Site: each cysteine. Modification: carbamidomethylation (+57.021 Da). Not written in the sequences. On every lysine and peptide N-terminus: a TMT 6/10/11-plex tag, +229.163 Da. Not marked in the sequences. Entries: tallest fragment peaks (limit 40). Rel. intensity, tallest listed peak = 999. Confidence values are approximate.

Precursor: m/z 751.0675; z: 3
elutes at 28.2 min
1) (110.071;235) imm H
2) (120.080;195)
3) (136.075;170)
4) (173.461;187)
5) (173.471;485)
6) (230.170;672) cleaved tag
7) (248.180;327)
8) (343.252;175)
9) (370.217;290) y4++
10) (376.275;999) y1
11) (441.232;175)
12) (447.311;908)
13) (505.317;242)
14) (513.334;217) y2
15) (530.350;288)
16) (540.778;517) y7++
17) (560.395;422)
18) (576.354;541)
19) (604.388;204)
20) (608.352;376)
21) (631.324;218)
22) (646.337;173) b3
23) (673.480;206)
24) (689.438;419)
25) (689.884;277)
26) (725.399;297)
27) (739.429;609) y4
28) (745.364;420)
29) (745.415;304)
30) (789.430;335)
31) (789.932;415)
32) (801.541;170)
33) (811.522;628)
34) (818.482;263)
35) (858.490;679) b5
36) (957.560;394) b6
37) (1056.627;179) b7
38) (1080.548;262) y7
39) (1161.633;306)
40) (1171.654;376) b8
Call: WETVLVVDPEDPEHK
How sure: 0.99
Elemental formula: C97[13C]8H161N21[15N]2O31
Precursor error: -5.8 ppm
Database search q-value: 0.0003
Protein match: Putative mitochondrion protein (CTHT_0058180, G0SCR7)
Measured neutral mass: 2250.181 Da

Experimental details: Sample organism: Thermochaetoides thermophila. Conditions of this sample: strain: CGMCC 3.17990; material: mycelium; medium: CCM medium; time: 3 days growth; temperature: 30, 50 and 55 °C mixed in one TMT set; fraction: 6. The proteins had been digested by trypsin. MS/MS on Q Exactive Plus, fragmentation by HCD.